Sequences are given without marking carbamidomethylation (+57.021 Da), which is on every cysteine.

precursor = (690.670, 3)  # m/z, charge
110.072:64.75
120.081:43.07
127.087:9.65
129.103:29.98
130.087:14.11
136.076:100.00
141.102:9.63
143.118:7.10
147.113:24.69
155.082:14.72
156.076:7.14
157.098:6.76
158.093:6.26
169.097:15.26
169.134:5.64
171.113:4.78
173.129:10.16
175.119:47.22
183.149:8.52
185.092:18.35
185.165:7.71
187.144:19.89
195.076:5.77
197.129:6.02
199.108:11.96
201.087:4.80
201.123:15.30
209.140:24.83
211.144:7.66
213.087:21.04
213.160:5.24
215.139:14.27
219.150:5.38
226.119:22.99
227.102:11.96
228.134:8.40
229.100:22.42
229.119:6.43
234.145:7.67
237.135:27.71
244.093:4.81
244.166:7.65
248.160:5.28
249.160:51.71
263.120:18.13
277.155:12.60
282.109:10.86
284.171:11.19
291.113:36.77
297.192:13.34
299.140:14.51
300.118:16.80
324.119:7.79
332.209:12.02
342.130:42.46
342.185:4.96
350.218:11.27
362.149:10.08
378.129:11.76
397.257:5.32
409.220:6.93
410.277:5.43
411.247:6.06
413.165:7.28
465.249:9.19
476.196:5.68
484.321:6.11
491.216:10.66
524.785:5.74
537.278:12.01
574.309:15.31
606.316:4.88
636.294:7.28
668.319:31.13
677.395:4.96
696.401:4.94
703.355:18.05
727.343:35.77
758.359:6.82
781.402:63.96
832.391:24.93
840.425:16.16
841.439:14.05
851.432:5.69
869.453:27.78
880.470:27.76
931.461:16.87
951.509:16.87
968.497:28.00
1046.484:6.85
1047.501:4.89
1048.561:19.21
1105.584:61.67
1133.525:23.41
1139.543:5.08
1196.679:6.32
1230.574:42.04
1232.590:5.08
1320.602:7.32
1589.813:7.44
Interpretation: HVIN(+0.98)FDLPSDVEEYVHR, probability 0.98
Modified residues: deamidation on N4
Chemical formula: C93H136N24O30
Calculated mass: 2068.9854 Da
Precursor neutral mass: 2068.988 Da
Residues whose order the peaks leave open: H1-V2, F5-D6, V15-H16
Explained peaks: 136.076 immonium Y, 110.072 immonium H, 175.119 y1, 120.081 immonium F, 1230.574 y10, 727.343 b6, 237.135 b2, 832.391 y6, 209.140 a2, 1133.525 y9, 703.355 y5, 931.461 y7, 300.118 internal PSD, 840.425 b7, 574.309 y4, 332.209 b3-H2O, 378.129 internal N(+0.98)FD, 350.218 b3, 282.109 internal PSD-H2O, 491.216 internal IN(+0.98)FD, 465.249 b4, 1046.484 y8, 158.093 y1-NH3, 411.247 y3, 1139.543 b10

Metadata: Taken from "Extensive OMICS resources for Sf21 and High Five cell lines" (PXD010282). The study's record names Spodoptera frugiperda and Trichoplusia ni. Recorded for this sample: strain: Sf21; material: cells; extract: tryptic peptides, high pH reversed-phase prefractionated; method: MaxQuant Andromeda peak list, HCD FTMS. The peptides come from proteins digested with trypsin. Fragments with a clear isotope pattern were recalculated as singly charged ions.